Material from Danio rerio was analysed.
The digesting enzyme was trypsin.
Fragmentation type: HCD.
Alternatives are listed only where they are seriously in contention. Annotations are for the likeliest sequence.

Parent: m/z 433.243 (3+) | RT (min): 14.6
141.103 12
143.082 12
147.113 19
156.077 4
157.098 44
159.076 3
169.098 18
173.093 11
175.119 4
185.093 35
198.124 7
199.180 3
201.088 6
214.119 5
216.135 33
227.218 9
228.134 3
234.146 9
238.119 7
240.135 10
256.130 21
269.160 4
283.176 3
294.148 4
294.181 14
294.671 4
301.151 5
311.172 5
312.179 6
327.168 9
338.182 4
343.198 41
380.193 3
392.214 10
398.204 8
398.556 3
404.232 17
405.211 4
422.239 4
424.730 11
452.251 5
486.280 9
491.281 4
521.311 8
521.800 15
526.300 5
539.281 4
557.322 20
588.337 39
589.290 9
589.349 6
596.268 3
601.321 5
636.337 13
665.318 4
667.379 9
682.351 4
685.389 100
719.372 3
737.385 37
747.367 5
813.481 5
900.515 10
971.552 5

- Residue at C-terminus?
  That is lysine (K).

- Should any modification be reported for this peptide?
  No.

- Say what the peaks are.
  y1: 147.11
y2: 234.15
y4: 392.21
y5: 491.28
y6: 588.34
y6^2+: 294.67
y7: 685.39
y7^2+: 343.20
y8: 813.48
y9: 900.52
y10: 971.55
y10^2+: 486.28
y11^2+: 521.80
y12^2+: 557.32
y13^3+: 404.23
b2: 185.09
b3: 256.13
b4: 327.17
b5: 398.20
y2-18: 216.14
y7-18: 667.38
b3-18: 238.12
b5-18: 380.19
a2: 157.10
a3: 228.13
internal PA-28: 141.10
internal AA: 143.08
internal AS: 159.08
internal PA: 169.10
internal AAA: 214.12
internal PAA: 240.14
internal PPV: 294.18
internal AAAS: 301.15
internal PAAA: 311.17
internal PPVSA: 452.25
internal PAAASK: 526.30
internal PPVSAS: 539.28

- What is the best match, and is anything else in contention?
  SPAAASKPPVSASK
Certainty: 99%